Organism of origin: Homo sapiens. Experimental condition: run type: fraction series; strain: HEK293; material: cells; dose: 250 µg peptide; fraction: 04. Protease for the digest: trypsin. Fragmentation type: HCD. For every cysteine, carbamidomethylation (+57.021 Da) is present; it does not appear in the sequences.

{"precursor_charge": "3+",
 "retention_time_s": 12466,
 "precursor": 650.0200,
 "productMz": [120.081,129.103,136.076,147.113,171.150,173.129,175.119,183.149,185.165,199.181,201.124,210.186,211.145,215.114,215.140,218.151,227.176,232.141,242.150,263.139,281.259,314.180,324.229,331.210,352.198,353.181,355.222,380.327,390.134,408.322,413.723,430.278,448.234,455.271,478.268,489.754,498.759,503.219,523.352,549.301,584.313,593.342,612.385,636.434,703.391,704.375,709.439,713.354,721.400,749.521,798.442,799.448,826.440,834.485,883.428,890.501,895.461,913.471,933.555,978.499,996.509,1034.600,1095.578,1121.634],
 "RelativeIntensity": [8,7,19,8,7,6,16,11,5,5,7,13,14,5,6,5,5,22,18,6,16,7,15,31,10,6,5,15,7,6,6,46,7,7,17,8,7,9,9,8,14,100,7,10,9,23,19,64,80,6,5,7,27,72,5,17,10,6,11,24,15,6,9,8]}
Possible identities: {"PLLMEEISTVLQYVVGR as its M+1 isotope": "90%"}
PTMs: none; Formula: C88H147N21O26S; Intensity explained: 72%; Bond coverage: 15 of 16; Organism: Homo sapiens; Residues whose order the peaks leave open: P1-L2
Peak identities: 175.119 -> y1, 232.141 -> y2, 331.210 -> y3, 430.278 -> y4, 593.342 -> y5, 721.400 -> y6, 834.485 -> y7, 933.555 -> y8, 1034.600 -> y9, 1121.634 -> y10, 211.145 -> b2, 324.229 -> b3, 455.271 -> b4, 584.313 -> b5, 713.354 -> b6, 826.440 -> b7, 913.471 -> b8, 215.114 -> y2-NH3, 314.180 -> y3-NH3, 704.375 -> y6-NH3, 895.461 -> b8-H2O, 996.509 -> b9-H2O, 1095.578 -> b10-H2O, 183.149 -> a2, 798.442 -> a7, 173.129 -> int. IS-CO, 199.181 -> int. LL-CO, 201.124 -> int. IS, 227.176 -> int. LL, 242.150 -> int. LQ, 263.139 -> int. YV, 390.134 -> int. MEE, 503.219 -> int. LMEE, 136.076 -> Imm-Y, 799.448 -> a7 M+1